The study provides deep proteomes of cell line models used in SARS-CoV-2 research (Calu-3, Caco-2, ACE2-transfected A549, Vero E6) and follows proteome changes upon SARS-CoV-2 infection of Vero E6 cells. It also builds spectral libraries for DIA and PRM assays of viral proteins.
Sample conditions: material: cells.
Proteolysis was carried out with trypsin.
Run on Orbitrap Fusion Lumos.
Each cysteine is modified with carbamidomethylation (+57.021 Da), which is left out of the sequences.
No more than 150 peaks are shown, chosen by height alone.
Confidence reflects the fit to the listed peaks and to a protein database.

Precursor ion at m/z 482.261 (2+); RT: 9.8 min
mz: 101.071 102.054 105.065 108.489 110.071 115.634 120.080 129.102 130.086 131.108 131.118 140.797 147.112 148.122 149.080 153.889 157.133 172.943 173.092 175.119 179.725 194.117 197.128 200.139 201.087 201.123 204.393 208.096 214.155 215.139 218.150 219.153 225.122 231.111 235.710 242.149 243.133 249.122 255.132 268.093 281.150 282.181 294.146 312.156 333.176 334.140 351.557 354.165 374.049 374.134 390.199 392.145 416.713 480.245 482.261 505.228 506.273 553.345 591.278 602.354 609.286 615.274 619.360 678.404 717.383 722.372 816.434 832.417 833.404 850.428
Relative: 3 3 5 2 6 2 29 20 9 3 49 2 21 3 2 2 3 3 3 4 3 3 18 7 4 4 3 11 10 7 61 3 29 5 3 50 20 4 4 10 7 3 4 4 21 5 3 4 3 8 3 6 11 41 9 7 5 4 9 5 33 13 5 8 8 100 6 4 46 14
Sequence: LQLEFDAK
Confidence: near certain
Runners-up: none in contention
Chemical formula: C44H70N10O14
Calculated monoisotopic mass: 962.5073 Da
Intensity explained: 72%
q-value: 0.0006
Neutral mass: 962.507 Da
Peak identities:
m/z 147.11: y1+
m/z 218.15: y2+
m/z 333.18: y3+
m/z 480.25: y4+
m/z 609.29: y5+
m/z 722.37: y6+
m/z 850.43: y7+
m/z 242.15: b2+
m/z 129.10: y1-H2O+
m/z 130.09: y1-NH3+
m/z 200.14: y2-H2O+
m/z 201.12: y2-NH3+
m/z 591.28: y5-H2O+
m/z 832.42: y7-H2O+
m/z 833.40: y7-NH3+
m/z 416.71: y7-H2O++
m/z 225.12: b2-NH3+
m/z 214.16: a2+
m/z 482.26: prec++
m/z 215.14: internal-LE-CO
m/z 243.13: internal-LE
m/z 334.14: internal-FDA
m/z 374.13: internal-EFD-H2O
m/z 390.20: internal-LEF
m/z 392.15: internal-EFD
m/z 505.23: internal-LEFD
m/z 101.07: immonium Q
m/z 102.05: immonium E
m/z 120.08: immonium F
m/z 219.15: y2+ M+1